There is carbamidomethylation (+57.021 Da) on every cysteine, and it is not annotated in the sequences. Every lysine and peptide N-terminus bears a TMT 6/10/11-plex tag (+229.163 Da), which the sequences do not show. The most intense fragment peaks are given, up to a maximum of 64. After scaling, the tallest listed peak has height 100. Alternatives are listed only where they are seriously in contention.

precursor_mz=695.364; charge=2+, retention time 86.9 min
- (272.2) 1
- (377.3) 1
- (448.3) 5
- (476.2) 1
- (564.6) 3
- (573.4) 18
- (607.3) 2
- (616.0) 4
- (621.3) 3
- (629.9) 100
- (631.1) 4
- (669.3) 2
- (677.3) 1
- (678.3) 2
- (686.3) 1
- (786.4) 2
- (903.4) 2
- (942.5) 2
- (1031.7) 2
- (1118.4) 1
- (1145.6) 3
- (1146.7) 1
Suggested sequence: FAPDNEQNIL (highly likely)
Modifications: only the fixed ones
Elemental formula: C59[13C]4H97N14[15N]O20
Monoisotopic mass: 1388.7139 Da
Intensity explained: 21%
Protein's organism: Homo sapiens
Observed mass: 1388.713 Da
Termini: one end was not made by the enzyme
Matched peaks: 942.5: y8 | 377.3: b1 | 448.3: b2 | 903.4: b6 | 1031.7: b7 | 1145.6: b8 | 573.4: b8^2 | 1146.7: b8 iso1

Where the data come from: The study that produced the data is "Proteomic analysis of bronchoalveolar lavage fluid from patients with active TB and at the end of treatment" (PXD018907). Organism of origin: Homo sapiens. Experimental condition: material: bronchoalveolar lavage fluid supernatant; mixed groups: active TB pretreatment and end of treatment in one TMT set; extract: albumin and IgG depleted, C18 StageTip fractionated peptides; fraction: fraction 2. Enzyme used for proteolysis: trypsin. Acquired on Orbitrap Fusion Lumos with CID. MS2 resolution: low (0.5 m/z tolerance).